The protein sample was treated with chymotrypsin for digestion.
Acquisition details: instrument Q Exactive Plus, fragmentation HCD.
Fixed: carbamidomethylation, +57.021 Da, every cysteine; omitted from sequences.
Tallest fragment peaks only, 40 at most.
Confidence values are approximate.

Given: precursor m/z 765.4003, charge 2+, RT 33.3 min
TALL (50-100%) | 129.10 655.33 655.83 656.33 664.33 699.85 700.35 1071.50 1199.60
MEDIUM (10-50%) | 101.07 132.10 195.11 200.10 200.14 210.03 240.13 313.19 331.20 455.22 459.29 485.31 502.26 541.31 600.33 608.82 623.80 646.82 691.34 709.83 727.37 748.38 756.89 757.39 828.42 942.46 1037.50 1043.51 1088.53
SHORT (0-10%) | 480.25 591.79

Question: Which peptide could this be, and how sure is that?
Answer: RLAAEDATNEKQAL, 99%

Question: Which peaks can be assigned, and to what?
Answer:
| m/z | ion |
|---|---|
| 101.07 | Q immonium |
| 132.10 | y1+ |
| 200.10 | QA internal |
| 313.19 | y3-H2O+ |
| 331.20 | y3+ |
| 459.29 | y4+ |
| 541.31 | b5+ |
| 591.79 | b11-NH3++ |
| 655.33 | b12-H2O++ |
| 655.83 | b12-H2O++ isotope |
| 656.33 | b6+ |
| 664.33 | b12++ |
| 691.34 | b13-NH3++ |
| 699.85 | b13++ |
| 700.35 | b13++ isotope |
| 727.37 | b7+ |
| 756.89 | precursor-NH3++ |
| 757.39 | precursor-NH3++ isotope |
| 828.42 | b8+ |
| 942.46 | b9+ |
| 1043.51 | a10+ |
| 1071.50 | b10+ |
| 1199.60 | b11+ |

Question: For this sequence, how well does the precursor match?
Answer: +1.0 ppm, based on a calculated m/z of 765.3995.